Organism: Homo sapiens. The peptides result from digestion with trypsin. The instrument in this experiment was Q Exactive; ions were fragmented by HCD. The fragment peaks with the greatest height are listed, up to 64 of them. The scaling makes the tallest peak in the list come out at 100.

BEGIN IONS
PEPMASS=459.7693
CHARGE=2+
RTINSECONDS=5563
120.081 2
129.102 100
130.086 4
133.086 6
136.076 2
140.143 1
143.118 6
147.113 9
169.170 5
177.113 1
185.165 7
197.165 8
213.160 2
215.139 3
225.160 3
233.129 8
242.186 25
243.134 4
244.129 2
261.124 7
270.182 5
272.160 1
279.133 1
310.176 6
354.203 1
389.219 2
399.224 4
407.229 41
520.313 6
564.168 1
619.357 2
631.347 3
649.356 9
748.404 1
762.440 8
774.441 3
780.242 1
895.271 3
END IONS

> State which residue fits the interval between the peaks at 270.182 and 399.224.
Subtraction gives 129.042, which matches the residue mass of glutamate (E) (129.043).

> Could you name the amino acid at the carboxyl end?
K, that is, lysine.

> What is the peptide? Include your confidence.
[Carbamidomethyl]-VLEIPYK
Confidence: high

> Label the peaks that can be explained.
y1 (147.113); y2 (310.176); y3 (407.229); y4 (520.313); y5 (649.356); y6 (762.440); b2 (270.182); b3 (399.224); y1-NH3 (130.086); y3-H2O (389.219); y5-H2O (631.347); a1 (129.102); a2 (242.186); internal-LE-CO (215.139); internal-PY-CO (233.129); internal-LE (243.134); internal-PY (261.124); Imm-Y (136.076)